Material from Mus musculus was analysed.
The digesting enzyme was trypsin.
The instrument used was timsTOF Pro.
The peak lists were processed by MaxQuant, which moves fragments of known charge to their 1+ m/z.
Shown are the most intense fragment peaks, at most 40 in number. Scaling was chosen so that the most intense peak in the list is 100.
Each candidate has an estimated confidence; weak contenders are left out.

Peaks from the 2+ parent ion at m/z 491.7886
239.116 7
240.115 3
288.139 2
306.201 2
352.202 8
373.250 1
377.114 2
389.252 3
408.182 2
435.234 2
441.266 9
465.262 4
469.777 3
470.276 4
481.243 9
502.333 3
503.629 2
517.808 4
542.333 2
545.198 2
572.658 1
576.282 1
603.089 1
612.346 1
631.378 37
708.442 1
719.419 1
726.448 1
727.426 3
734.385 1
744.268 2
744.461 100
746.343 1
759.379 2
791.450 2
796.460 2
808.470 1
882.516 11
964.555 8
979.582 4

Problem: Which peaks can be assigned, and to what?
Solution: y5 = 744.461; y4 = 631.378; y6^2+ = 441.266; b4 = 481.243; b3 = 352.202; b2 = 239.116; y2 = 389.252; y3 = 502.333; y5-17 = 727.426; b6 = 808.470; y5-18 = 726.448

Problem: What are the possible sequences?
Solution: THLELK[+86.0368]R - high

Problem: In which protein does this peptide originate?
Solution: Allograft inflammatory factor 1 (Aif1, O70200), residues 82 to 88 (not unique: other genes encoding it, 2).

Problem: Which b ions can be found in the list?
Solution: b2, b3, b4 and b6.

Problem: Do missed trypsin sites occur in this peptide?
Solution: None were missed.

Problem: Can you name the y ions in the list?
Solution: y2, y3, y4, y5 and y6.